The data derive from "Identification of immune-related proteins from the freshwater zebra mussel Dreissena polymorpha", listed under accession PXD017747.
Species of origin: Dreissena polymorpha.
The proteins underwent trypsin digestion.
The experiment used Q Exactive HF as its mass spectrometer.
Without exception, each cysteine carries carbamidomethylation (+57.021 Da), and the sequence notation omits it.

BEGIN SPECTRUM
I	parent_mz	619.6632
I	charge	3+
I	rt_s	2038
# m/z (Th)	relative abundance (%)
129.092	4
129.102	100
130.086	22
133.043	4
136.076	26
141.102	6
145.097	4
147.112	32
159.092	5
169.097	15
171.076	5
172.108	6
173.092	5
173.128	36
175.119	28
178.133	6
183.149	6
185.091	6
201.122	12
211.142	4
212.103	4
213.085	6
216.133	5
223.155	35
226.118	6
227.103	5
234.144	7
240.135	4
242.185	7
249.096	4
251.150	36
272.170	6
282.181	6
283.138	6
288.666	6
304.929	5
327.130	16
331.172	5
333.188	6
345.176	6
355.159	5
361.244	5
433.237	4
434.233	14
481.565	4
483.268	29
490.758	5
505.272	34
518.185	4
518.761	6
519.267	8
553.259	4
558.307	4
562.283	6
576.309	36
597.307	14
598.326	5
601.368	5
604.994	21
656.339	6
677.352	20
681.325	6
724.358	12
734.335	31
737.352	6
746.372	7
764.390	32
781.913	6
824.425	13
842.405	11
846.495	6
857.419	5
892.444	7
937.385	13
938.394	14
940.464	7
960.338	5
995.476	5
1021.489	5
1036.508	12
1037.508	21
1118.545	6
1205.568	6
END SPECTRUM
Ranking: {"LPALKESPEQSTAATASR": 0.99}
Modifications: none
Formula: C78H133N23O29
Calculated mass: 1855.9640 Da
Mass error: +2.1 ppm
Explained intensity: 26%
Bond coverage: 13 of 17
From protein: Ubiquitin carboxyl-terminal hydrolase 14 (DPMN_040249, A0A9D4CWC0)
Residues: 215-232
Organism: Dreissena polymorpha
Stretches of unproven order: L1-P2, L4-E6, A16-S17
Fragment annotation: y1 +R (175.119); y3 +AS (333.188); y4 +T (434.233); y5 +A (505.272); y6 +A (576.309); y7 +T (677.352); y8 +S (764.390); y9 +Q (892.444); y10 +E (1021.489); y11 +P (1118.545); y12 +S (1205.568); b2 +LP (211.142); b3 +A (282.181); b9++ (483.268); y6-H2O (558.307); y8-H2O (746.372); a2 (183.149); int KES (345.176); int PEQ (355.159)